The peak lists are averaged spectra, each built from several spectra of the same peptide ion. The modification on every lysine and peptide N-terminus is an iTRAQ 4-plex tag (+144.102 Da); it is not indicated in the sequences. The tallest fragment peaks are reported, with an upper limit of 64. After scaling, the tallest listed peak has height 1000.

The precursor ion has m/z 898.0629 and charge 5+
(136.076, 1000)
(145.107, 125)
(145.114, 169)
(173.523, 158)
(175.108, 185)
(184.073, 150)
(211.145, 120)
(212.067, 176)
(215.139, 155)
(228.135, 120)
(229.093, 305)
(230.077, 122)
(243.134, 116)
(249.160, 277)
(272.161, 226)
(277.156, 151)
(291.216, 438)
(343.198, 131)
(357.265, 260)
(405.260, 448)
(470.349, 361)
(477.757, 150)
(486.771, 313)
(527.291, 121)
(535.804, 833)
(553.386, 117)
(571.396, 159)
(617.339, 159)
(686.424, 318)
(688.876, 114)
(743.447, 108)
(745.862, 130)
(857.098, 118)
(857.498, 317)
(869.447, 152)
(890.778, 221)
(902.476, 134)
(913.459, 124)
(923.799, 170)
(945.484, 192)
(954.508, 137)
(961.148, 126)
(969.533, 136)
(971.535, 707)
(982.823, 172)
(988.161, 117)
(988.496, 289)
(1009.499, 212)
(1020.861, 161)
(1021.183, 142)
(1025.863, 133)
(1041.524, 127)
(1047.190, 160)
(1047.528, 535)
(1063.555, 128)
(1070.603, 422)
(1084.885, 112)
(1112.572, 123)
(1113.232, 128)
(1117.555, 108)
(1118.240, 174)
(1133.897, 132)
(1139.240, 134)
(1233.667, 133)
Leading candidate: IVLTDGNNVYILEEVTKNENNNSTM[Oxidation]NKDENNINK
How sure: confident, 99%
Modified residues: oxidation on M25; Elemental formula: C178[13C]12H313N51[15N]4O67S; Monoisotopic mass: 4485.2781 Da; Matched intensity: 55%; Backbone bonds with an ion: 17 of 33; Order not fixed by the main ion series: I1-V2, L12-E14, K17-N21, N22-M25, N26-I32
Interpreted peaks:
136.076 → imm. Y
145.107 → whole tag
215.139 → LT internal
228.135 → NI internal
229.093 → NN internal
243.134 → LE internal
249.160 → YI-CO internal
277.156 → YI internal
291.216 → y1
357.265 → b2
405.260 → y2
470.349 → b3
553.386 → b4-H2O
571.396 → b4
617.339 → TKNE internal
686.424 → b5
688.876 → y9²⁺
743.447 → b6
857.098 → y18³⁺
857.498 → b7
890.778 → y19³⁺
913.459 → y13²⁺
923.799 → y20³⁺
954.508 → b8-NH3
971.535 → b8
1047.528 → y23³⁺
1070.603 → b9
1233.667 → b10

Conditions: The specimen is from Plasmodium falciparum. Fragmentation technique: HCD.